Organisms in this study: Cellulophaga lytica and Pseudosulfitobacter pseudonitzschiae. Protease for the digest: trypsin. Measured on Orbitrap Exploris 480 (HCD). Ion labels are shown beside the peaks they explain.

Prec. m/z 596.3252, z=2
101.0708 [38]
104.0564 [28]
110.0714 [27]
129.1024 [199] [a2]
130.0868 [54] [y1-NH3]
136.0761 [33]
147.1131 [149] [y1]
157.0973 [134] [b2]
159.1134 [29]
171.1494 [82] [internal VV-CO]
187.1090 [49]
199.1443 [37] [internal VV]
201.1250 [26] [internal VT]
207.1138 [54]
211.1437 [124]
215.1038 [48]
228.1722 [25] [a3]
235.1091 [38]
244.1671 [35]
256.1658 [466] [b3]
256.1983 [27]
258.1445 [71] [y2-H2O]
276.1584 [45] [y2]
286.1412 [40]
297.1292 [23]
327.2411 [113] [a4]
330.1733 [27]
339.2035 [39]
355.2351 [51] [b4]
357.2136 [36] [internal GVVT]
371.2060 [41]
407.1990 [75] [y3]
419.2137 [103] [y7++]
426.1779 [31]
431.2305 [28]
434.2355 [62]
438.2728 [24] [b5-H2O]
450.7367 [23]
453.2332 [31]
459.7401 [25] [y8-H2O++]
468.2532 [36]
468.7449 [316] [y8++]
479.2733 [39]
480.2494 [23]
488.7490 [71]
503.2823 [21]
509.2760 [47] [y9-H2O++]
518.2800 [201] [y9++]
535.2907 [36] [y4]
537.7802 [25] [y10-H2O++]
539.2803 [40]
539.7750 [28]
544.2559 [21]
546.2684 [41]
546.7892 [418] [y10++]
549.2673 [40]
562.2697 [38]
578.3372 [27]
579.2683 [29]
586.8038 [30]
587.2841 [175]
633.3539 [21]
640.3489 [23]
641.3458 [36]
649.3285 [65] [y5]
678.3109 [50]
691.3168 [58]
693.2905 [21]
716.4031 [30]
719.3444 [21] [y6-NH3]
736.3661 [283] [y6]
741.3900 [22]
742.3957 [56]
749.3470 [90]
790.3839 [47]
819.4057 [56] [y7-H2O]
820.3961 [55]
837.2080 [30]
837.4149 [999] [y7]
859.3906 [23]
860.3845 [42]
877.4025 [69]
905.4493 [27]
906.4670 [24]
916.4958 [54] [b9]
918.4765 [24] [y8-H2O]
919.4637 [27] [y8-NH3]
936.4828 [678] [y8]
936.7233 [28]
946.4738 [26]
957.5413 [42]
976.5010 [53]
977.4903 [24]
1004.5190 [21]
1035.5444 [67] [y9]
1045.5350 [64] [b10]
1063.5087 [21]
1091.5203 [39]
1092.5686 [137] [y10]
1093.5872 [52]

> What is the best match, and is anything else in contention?
1. VGVVTSNKMEK | very strong, 99%
Likely also present: QWQAEDGTTR [z=2] - y4 434.2355, y5 549.2673, y6 678.3109, y7 749.3470, y8 877.4025